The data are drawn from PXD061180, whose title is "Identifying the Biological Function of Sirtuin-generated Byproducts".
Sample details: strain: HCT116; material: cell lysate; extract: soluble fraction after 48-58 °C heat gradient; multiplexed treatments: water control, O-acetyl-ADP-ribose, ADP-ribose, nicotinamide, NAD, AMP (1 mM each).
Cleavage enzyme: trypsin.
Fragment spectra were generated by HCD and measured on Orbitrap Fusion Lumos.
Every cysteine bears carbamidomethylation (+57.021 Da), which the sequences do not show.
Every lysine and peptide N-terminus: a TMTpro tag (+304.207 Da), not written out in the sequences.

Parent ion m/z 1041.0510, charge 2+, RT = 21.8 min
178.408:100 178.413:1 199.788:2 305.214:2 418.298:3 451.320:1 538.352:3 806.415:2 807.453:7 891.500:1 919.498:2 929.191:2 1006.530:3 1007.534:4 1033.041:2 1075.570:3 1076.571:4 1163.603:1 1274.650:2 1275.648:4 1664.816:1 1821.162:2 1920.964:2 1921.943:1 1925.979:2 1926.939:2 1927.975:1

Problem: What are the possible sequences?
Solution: ICNGGLSPGNPGDSK, probability 99%

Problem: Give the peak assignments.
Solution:
* 305.21 = cleaved tag
* 418.30 = b1
* 451.32 = y1
* 538.35 = y2
* 806.42 = b5
* 807.45 = y5
* 891.50 = a6
* 919.50 = b6
* 1006.53 = b7
* 1007.53 = b7 13C
* 1075.57 = y8
* 1076.57 = y8 13C
* 1274.65 = b10
* 1275.65 = b10 13C

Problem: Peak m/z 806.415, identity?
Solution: That's b5 at m/z 806.415, in other words the first 5 residues (ICNGG), charge 1+.

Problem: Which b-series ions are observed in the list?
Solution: b1, b5, b6, b7 and b10.

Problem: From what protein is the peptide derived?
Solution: Inactive tyrosine-protein kinase PEAK1 (PEAK1, Q9H792), residues 364 to 378.